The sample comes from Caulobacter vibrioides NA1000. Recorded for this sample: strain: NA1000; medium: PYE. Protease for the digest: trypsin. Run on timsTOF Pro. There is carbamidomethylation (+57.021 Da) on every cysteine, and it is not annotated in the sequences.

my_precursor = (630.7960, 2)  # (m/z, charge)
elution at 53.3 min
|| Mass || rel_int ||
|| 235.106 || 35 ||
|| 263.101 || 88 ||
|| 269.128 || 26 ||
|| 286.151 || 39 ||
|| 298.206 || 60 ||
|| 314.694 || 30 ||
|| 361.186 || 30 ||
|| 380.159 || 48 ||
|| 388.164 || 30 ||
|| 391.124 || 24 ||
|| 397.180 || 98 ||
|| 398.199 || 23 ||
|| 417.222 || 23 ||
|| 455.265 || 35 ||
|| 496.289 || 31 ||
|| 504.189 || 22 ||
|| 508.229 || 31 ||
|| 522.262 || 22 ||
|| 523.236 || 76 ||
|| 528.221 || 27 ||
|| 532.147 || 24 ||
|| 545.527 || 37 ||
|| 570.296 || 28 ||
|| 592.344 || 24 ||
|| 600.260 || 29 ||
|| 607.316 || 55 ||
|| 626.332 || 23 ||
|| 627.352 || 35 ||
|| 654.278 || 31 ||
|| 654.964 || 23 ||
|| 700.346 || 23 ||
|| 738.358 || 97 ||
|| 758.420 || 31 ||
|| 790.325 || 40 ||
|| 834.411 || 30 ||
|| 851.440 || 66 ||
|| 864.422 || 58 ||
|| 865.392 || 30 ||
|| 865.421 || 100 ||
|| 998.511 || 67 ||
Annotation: y4 (523.24), y5 +M (654.28), y7 +PL (864.42), b4 (269.13), b5 +Q (397.18), b7 +PL (607.32), b8 +M (738.36), b9 +I (851.44), b10 +F (998.51), b5-NH3 (380.16), b9-NH3 (834.41), internal PLMI (455.27)
Putative IDs:
1. GGGPQPLMIFDE 99%
PTMs: none; Molecular formula: C56H85N13O18S; Bonds covered: 6 of 11; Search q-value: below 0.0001; From protein: DNA repair protein RecN (CCNA_02062, A0A0H3C835); Position in protein: 462-473; Precursor neutral mass: 1259.577 Da; Cleavage: one end was not made by the enzyme; Residues the ladder does not order: G1-P4, P6-L7, D11-E12